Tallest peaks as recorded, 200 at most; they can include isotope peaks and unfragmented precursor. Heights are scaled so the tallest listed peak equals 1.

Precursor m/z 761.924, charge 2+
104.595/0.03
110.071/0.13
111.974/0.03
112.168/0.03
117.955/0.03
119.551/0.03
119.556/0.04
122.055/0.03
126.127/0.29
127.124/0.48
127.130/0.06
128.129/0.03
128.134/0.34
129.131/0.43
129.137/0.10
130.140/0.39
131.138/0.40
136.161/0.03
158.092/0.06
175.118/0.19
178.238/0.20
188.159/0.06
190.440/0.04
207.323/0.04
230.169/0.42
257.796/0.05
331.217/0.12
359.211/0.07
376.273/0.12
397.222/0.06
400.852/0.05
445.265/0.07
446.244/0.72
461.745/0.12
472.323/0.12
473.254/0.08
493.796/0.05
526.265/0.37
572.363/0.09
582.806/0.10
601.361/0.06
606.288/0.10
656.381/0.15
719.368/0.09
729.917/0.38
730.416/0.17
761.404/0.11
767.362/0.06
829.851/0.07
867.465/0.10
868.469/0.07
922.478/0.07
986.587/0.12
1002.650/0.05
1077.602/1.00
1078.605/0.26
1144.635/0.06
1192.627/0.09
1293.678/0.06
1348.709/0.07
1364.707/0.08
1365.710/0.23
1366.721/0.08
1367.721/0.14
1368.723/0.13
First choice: [TMT6plex]-TDPLHEELLAR, probability 99%
PTMs: a TMT 6/10/11-plex tag on the N-terminus
Theoretical neutral mass: 1521.8354 Da
Intensity explained: 70%
Source protein: Sarcosine dehydrogenase (SARDH, A0ABI7VTS0)
Protein positions: 555-565
Organism: Felis catus
Observed mass: 1521.833 Da
Residues whose order the peaks leave open: P3-L4, L9-A10
Annotated peaks: [(110.071, "imm(H)"), (126.127, "reporter ion"), (127.124, "reporter ion"), (127.130, "reporter ion"), (128.129, "reporter ion"), (128.134, "reporter ion"), (129.131, "reporter ion"), (129.137, "reporter ion"), (130.140, "reporter ion"), (131.138, "reporter ion"), (158.092, "y_1-NH3"), (175.118, "y_1"), (230.169, "tag ion"), (331.217, "b_1"), (397.222, "b_5++"), (446.244, "b_2"), (461.745, "b_6++"), (472.323, "y_4"), (526.265, "b_7++"), (582.806, "b_8++"), (601.361, "y_5"), (606.288, "internal PLHEE"), (656.381, "b_4"), (719.368, "internal PLHEEL"), (867.465, "y_7"), (868.469, "y_7 M+1"), (922.478, "b_6"), (1077.602, "y_9"), (1078.605, "y_9 M+1"), (1192.627, "y_10")]

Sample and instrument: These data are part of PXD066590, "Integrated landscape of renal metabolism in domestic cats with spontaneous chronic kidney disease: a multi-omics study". Source organism: Felis catus. The sample: material: kidney cortex. Proteolysis was carried out with trypsin. Instrument: Orbitrap Fusion Lumos.